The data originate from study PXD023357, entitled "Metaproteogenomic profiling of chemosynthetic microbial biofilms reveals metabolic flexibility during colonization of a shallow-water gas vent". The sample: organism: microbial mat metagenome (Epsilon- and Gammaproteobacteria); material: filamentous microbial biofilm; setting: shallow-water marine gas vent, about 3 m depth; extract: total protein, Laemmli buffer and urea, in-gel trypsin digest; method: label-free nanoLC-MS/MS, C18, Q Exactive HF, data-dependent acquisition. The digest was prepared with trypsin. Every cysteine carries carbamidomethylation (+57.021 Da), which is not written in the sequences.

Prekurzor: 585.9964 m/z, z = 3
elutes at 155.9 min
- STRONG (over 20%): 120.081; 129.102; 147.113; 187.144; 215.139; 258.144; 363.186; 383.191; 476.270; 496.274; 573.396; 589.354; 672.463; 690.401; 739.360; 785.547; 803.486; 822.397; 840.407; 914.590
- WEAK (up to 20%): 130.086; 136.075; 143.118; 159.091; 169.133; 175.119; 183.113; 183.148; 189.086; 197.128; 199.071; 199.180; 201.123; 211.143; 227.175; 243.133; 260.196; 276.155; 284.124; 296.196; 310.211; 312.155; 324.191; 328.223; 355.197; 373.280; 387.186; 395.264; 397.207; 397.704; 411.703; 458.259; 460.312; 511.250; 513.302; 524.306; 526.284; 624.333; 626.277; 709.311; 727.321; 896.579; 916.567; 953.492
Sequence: IPADVQDTLITLLSEK
Reliability: 99%
Also possible: n/a
PTMs: none
Calculated monoisotopic mass: 1754.9666 Da
Error: +0.4 ppm
Explained intensity: 66%
Bonds covered: 13 of 15
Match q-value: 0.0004
Measured neutral mass: 1754.967 Da
Fragment assignments:
147.113 → y1
276.155 → y2
363.186 → y3
476.270 → y4
589.354 → y5
690.401 → y6
803.486 → y7
916.567 → y8
211.143 → b2
397.207 → b4
496.274 → b5
624.333 → b6
739.360 → b7
840.407 → b8
953.492 → b9
129.102 → y1-H2O
130.086 → y1-NH3
258.144 → y2-H2O
458.259 → y4-H2O
822.397 → b8-H2O
183.148 → a2
183.113 → internal-LS-H2O
187.144 → internal-TL-CO
197.128 → internal-TL-H2O
199.180 → internal-LI-CO
201.123 → internal-LS
215.139 → internal-TL
227.175 → internal-LI
284.124 → internal-PAD
310.211 → internal-TLI-H2O
328.223 → internal-TLI
383.191 → internal-PADV
511.250 → internal-PADVQ
626.277 → internal-PADVQD